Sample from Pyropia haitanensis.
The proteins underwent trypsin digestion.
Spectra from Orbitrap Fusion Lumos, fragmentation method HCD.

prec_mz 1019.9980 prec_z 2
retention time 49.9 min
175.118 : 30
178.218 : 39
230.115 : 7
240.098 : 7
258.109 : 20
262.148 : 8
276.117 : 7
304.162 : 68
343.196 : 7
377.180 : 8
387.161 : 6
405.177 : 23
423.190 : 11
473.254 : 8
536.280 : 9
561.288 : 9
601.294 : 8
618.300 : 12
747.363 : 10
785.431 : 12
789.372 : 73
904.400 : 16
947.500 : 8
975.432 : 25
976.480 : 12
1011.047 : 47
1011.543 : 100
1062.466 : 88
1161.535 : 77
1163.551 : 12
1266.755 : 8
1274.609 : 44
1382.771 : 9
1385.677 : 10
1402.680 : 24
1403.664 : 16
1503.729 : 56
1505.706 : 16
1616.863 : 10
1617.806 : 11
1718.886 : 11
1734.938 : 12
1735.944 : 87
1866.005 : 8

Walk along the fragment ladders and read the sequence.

The precursor appears at m/z 1019.9980 with charge 2+; its neutral mass is 2037.981 Da.

We read the y series from the C-terminus, starting from water plus a proton (19.018):
y1 175.118: +156.100 = R
y2 262.148: +87.030 = S
y? 561.288: +299.140 = an open gap
y? 618.300: +57.012 = G
y? 789.372: +171.072 = a gap that may be G + N (this step gives no order)
y? 904.400: +115.028 = D
y? 975.432: +71.032 = A
y? 1062.466: +87.034 = S
y? 1161.535: +99.069 = V
y? 1274.609: +113.074 = L/I
y? 1402.680: +128.071 = Q
y? 1503.729: +101.049 = T
Mass difference, last y ion to MH+: 535.26 = an open gap

Beginning at a proton (1.007), read the b ions from the N-terminus:
b? 276.117: +275.110 = a gap that may be F + Q, or M(+15.99) + Q (this step gives no order)
b? 423.190: +147.073 = F
b? 536.280: +113.090 = L/I

The steps fix [275.110 Da]FLTQLVSAD[171.072 Da]G[299.140 Da]SR, where a mass stands for residues that they leave open. Read L as L or I.

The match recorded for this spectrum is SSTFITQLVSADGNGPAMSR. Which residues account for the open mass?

- SST: calculated 275.112, observed 275.110
- GN: calculated 171.064, observed 171.072
- PAM: calculated 299.130, observed 299.140
The peptide's calculated mass is 2037.979 Da.

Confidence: near certain
Marked peaks: 175.118 y1, 230.115 internal-TQ, 258.109 b3-H2O, 262.148 y2, 276.117 b3, 343.196 internal-ITQ, 405.177 b4-H2O, 423.190 b4, 536.280 b5, 561.288 y5, 618.300 y6, 747.363 b7-H2O, 789.372 y8, 904.400 y9, 975.432 y10, 976.480 y19²⁺, 1062.466 y11, 1161.535 y12, 1274.609 y13, 1402.680 y14, 1403.664 b14-H2O, 1503.729 y15